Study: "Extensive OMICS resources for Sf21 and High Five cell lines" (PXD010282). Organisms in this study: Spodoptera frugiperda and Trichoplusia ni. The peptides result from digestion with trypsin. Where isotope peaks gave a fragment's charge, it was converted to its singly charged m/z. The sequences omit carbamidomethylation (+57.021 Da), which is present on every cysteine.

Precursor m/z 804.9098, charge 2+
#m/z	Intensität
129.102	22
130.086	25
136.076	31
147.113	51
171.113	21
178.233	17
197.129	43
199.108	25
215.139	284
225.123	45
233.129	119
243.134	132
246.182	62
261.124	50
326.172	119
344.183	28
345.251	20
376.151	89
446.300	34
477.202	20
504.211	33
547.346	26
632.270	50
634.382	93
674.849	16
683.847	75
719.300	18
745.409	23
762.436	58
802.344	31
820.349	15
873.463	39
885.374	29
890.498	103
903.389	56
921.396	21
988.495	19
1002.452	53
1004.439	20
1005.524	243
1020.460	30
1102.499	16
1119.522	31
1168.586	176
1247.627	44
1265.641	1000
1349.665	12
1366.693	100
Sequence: EITPYDQQSTTVVK (prob. 0.99)
Modifications: none | Molecular formula: C70H113N17O26 | Monoisotopic mass: 1607.8043 Da | Matched intensity: 90% | Bond coverage: 12 of 13 | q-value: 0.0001 | Protein's organism: Trichoplusia ni | Observed mass: 1607.805 Da
Explained peaks: 147.11 (y1), 246.18 (y2), 345.25 (y3), 446.30 (y4), 547.35 (y5), 634.38 (y6), 762.44 (y7), 890.50 (y8), 1005.52 (y9), 1168.59 (y10), 1265.64 (y11), 1366.69 (y12), 683.85 (y12^2), 243.13 (b2), 344.18 (b3), 129.10 (y1-H2O), 130.09 (y1-NH3), 745.41 (y7-NH3), 873.46 (y8-NH3), 988.50 (y9-NH3), 1247.63 (y11-H2O), 1349.67 (y12-NH3), 674.85 (y12-H2O^2), 225.12 (b2-H2O), 326.17 (b3-H2O), 215.14 (a2), 171.11 (internal TP-CO), 199.11 (internal TP), 233.13 (internal PY-CO), 261.12 (internal PY), 376.15 (internal PYD), 477.20 (internal TPYD), 504.21 (internal PYDQ), 632.27 (internal PYDQQ), 719.30 (internal PYDQQS), 136.08 (immonium Y)